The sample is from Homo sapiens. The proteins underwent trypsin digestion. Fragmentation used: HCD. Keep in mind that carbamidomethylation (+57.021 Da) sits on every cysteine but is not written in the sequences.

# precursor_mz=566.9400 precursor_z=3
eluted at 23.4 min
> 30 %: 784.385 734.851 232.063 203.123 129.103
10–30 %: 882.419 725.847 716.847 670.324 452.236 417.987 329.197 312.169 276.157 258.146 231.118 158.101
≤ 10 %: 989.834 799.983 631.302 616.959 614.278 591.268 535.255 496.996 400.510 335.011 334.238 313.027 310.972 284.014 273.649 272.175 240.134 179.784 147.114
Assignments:
mz,ion
147.114,y1 +K
276.157,y2 +E
591.268,y5 +AED
882.419,y7 +YK
670.324,y11^2
734.851,y12^2 +Q[+0.9840]
784.385,y13^2 +V
231.118,b2 +MV
129.103,y1-18
258.146,y2-18
725.847,y12-18^2
203.123,a2
Candidate sequences:
  MVQ[+0.9840]EAEKYKAEDEK (99%)
Modified residues: deamidation on Q3; Molecular formula: C72H115N17O28S; Calculated mass: 1697.7818 Da; Bond coverage: 7 of 13; Precursor neutral mass: 1697.798 Da; Order taken from the database: E4-K7, Y8-K9, A10-D12